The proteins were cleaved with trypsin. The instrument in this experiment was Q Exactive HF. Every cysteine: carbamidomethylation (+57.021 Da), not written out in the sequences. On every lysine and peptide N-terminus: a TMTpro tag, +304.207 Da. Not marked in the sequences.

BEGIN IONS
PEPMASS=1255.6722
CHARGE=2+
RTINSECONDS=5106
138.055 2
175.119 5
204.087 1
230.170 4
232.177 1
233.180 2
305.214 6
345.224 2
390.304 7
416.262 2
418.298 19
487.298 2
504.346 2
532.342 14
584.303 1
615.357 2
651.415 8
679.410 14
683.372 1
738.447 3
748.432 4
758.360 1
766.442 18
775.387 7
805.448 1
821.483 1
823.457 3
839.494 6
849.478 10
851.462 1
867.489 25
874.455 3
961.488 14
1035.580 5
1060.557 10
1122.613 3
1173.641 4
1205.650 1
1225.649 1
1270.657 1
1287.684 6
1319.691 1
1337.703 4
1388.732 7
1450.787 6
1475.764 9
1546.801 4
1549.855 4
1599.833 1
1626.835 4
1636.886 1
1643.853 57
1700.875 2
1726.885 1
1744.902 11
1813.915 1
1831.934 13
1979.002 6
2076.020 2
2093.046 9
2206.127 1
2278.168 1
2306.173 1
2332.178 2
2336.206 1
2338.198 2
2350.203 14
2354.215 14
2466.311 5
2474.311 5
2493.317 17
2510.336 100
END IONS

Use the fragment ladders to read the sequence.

Converting the precursor at m/z 1255.6722 (2+) to neutral mass gives 2509.330 Da.

Take water plus a proton (19.018) as the start and read the y series from the C-terminus:
y1 175.119: +156.101 = R
y3 345.224: +170.105 = a gap (could be A + V, or G + L/I, in either order)
y4 416.262: +71.038 = A
y5 487.298: +71.036 = A
y6 615.357: +128.059 = Q
y7 775.387: +160.030 = C(+57.02)
y8 874.455: +99.068 = V
y9 961.488: +87.033 = S
y10 1060.557: +99.069 = V
y11 1173.641: +113.084 = L/I
y12 1287.684: +114.043 = N
y13 1388.732: +101.048 = T
y14 1475.764: +87.032 = S
y15 1546.801: +71.037 = A
y16 1643.853: +97.052 = P
y17 1744.902: +101.049 = T
y18 1831.934: +87.032 = S
y19 1979.002: +147.068 = F
y20 2093.046: +114.044 = N
MH+ exceeds the last y ion by 417.29, corresponding to L/I with the terminal +304.21

The b series goes from the N-terminus, and its starting value is a proton (1.007):
b1 418.298: +417.291 = L/I with the terminal +304.21
b2 532.342: +114.044 = N
b3 679.410: +147.068 = F
b4 766.442: +87.032 = S
b5 867.489: +101.047 = T
b7 1035.580: +168.091 = a gap (could be A + P, in either order)
b8 1122.613: +87.033 = S
b10 1337.703: +215.090 = a gap (could be N + T, or Q + S, in either order)
b11 1450.787: +113.084 = L/I
b12 1549.855: +99.068 = V
b13 1636.886: +87.031 = S
b? 2336.206: +699.320 = a stretch of undetermined residues
Between the last b ion and the whole peptide (MH+ - H2O): 156.12 = R

Result: LNFSTPASTNLVSVCQAA(170.105 Da)R, incomplete where a mass is shown. L = Leu or Ile.

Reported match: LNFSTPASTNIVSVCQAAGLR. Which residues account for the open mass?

The gap of 170.105 is GL, calculated 170.106.
Calculated mass 2509.328 Da; observed 2509.330 Da.

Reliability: confident, 99%
Interpreted peaks: {"y_1": 175.12, "whole tag": 305.21, "y_3": 345.22, "a_1": 390.30, "y_4": 416.26, "b_1": 418.30, "y_5": 487.30, "a_2": 504.35, "b_2": 532.34, "int PASTNI": 584.30, "y_6": 615.36, "a_3": 651.42, "b_3": 679.41, "a_4": 738.45, "b_4-H2O": 748.43, "y_7-NH3": 758.36, "b_4": 766.44, "y_7": 775.39, "a_5": 839.49, "b_5-H2O": 849.48, "b_5": 867.49, "y_8": 874.46, "y_9": 961.49, "b_7": 1035.58, "y_10": 1060.56, "b_8": 1122.61, "y_11": 1173.64, "b_9-H2O": 1205.65, "y_12-NH3": 1270.66, "y_12": 1287.68, "b_10-H2O": 1319.69, "b_10": 1337.70, "y_13": 1388.73, "b_11": 1450.79, "y_14": 1475.76, "y_15": 1546.80, "b_12": 1549.86, "y_16-NH3": 1626.84, "b_13": 1636.89, "y_16": 1643.85, "y_17-H2O": 1726.89, "y_17": 1744.90, "y_18-H2O": 1813.92, "y_18": 1831.93, "y_19": 1979.00, "y_20-NH3": 2076.02, "y_20": 2093.05, "b_19-NH3": 2206.13, "b_20": 2336.21, "parent": 2510.34}